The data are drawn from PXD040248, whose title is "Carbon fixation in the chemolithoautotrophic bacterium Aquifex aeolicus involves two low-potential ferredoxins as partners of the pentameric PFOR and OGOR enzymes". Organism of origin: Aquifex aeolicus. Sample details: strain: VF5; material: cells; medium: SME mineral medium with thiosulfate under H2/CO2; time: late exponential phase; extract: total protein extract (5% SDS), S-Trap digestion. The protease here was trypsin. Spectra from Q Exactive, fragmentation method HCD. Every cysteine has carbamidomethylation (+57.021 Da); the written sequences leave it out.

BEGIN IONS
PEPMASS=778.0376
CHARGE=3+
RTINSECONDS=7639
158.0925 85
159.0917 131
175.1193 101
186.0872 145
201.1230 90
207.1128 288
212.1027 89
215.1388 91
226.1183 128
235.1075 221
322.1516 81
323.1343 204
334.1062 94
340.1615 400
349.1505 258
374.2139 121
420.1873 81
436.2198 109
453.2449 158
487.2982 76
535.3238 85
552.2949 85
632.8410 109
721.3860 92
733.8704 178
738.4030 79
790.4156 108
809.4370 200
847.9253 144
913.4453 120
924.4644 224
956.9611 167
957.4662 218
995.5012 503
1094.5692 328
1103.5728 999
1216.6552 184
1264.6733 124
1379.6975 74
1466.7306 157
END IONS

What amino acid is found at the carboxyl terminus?
R, that is, arginine.

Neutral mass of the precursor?
2331.091 Da, found by subtracting 1.00728 from the m/z and multiplying the difference by 3.

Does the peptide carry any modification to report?
No, there is none to report.

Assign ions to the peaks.
y1 +R 175.1193, y3 +AQ 374.2139, y4 +L 487.2982, y6 +NH 738.4030, y7 +A 809.4370, y8 +D 924.4644, y9 +A 995.5012, y10 +V 1094.5692, y12 +GL 1264.6733, y12++ 632.8410, y13 +D 1379.6975, y14 +S 1466.7306, y14++ 733.8704, y15++ +I 790.4156, y16++ +D 847.9253, y17++ +M 913.4453, y18++ +S 956.9611, b2 +YA 235.1075, b3 +N 349.1505, b4 +A 420.1873, y1-NH3 158.0925, a2 207.1128, internal AN 186.0872, internal IS 201.1230, internal SMD 334.1062, y18++ 13C 957.4662

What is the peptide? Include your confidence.
YANASMDISDGLVADANHLAQR (almost certain)

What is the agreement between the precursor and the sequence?
By calculation the m/z is 778.0377, which means an error of -0.2 ppm.

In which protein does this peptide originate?
Thiamine-monophosphate kinase (thiL, O67883), residues 201 to 222.